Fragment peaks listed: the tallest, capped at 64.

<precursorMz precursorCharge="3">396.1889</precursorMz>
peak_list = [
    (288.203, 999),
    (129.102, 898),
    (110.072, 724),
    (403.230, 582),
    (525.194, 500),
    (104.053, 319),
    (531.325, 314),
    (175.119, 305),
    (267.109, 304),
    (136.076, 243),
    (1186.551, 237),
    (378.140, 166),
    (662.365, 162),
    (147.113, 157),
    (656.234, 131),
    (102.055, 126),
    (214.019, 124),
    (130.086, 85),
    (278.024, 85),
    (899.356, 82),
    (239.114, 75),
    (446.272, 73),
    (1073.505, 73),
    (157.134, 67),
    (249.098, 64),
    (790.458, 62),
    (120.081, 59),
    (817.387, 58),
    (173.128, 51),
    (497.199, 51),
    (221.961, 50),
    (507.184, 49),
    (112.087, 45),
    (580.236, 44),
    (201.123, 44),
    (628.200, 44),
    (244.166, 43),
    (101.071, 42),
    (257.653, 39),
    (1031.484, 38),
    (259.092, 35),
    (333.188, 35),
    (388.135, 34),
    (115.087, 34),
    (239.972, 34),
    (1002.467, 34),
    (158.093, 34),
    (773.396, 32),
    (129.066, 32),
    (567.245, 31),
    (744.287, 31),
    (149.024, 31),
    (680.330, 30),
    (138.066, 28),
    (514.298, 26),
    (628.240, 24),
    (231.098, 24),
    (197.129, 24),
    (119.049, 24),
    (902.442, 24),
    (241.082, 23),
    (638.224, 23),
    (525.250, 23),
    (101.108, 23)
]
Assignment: HEEEMKDLR - 0.99
Elemental formula: C48H79N15O18S
Calculated monoisotopic mass: 1185.5448 Da
Mass error: +0.0 ppm
Backbone bonds with an ion: 7 of 8
Measured neutral mass: 1185.545 Da
Cleavage: one end was not made by the enzyme
Order taken from the database: none
Annotated peaks: y1 175.119 | y2 288.203 | y3 403.230 | y4 531.325 | y5 662.365 | y8²⁺ 525.250 | b2 267.109 | b4 525.194 | b5 656.234 | b7 899.356 | y1-NH3 158.093 | y4-NH3 514.298 | y4-NH3²⁺ 257.653 | y6-H2O 773.396 | y7-H2O 902.442 | y8-H2O 1031.484 | b2-H2O 249.098 | b3-H2O 378.140 | b4-H2O 507.184 | b5-H2O 638.224 | a2 239.114 | a4 497.199 | a5 628.240 | parent 1186.551 | internal EE-CO 231.098 | internal EE-H2O 241.082 | internal EE 259.092 | internal EEE 388.135 | immonium K 101.108 | immonium E 102.055 | immonium M 104.053 | immonium H 110.072 | immonium R-NH3 112.087

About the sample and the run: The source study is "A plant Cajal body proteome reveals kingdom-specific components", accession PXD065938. Taxonomy: Nicotiana benthamiana. Conditions of this sample: material: leaf; extract: streptavidin-enriched biotinylated proteins; treatment: biotin labelling; method: Q Exactive HF, top7; pooled peak list. Digest: trypsin. The peak lists were processed by MaxQuant, which moves fragments of known charge to their 1+ m/z.